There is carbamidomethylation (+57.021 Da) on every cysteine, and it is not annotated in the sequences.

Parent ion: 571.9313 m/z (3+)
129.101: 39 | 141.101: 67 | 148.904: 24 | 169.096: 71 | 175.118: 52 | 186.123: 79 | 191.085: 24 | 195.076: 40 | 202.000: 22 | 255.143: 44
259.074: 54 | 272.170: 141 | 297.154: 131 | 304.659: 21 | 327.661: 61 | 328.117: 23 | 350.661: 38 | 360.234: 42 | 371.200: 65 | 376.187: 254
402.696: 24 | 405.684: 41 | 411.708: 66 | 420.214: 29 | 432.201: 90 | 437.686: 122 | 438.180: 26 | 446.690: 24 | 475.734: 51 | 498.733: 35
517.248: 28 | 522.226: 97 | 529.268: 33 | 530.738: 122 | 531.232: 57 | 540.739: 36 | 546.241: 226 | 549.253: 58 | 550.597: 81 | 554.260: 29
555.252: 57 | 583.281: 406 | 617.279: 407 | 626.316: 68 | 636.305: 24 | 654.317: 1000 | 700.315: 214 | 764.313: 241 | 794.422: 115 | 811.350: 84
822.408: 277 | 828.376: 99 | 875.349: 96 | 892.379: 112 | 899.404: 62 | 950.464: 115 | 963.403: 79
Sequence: VRDPDAPAQM(+15.99)ANCPR - high, 99%
Modifications: oxidation on M10; Precursor error: -0.1 ppm; Protein: Warthog protein 1 (wrt-1, Q94128); Position in protein: 87-101; Organism: Caenorhabditis elegans; Stretches of unproven order: V1-D3, P4-D5
Labelled peaks: 141.101 internal AP-28; 169.096 internal AP; 175.118 y1; 255.143 y2-17; 272.170 y2; 297.154 internal PAQ; 327.661 b6^2+; 371.200 b3; 376.187 b7^2+; 402.696 b8-18^2+; 411.708 b8^2+; 432.201 y3; 438.180 y7-17^2+; 446.690 y7^2+; 475.734 b9^2+; 498.733 y9-64^2+; 522.226 y9-17^2+; 530.738 y9^2+; 540.739 b10-17^2+; 546.241 y4; 549.253 b10^2+; 550.597 parent-64^3+; 583.281 b5; 617.279 y5; 636.305 b6-18; 654.317 b6; 700.315 y6-64; 764.313 y6; 822.408 b8; 828.376 y7-64; 875.349 y7-17; 892.379 y7; 899.404 y8-64; 950.464 b9; 963.403 y8

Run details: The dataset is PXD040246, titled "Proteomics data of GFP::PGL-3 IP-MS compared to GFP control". Source organism: Caenorhabditis elegans. Recorded for this sample: material: embryos; treatment: heat stress (26 °C); extract: GFP-Trap immunoprecipitation. The peptides result from digestion with trypsin. Instrument: Orbitrap Exploris 480, HCD.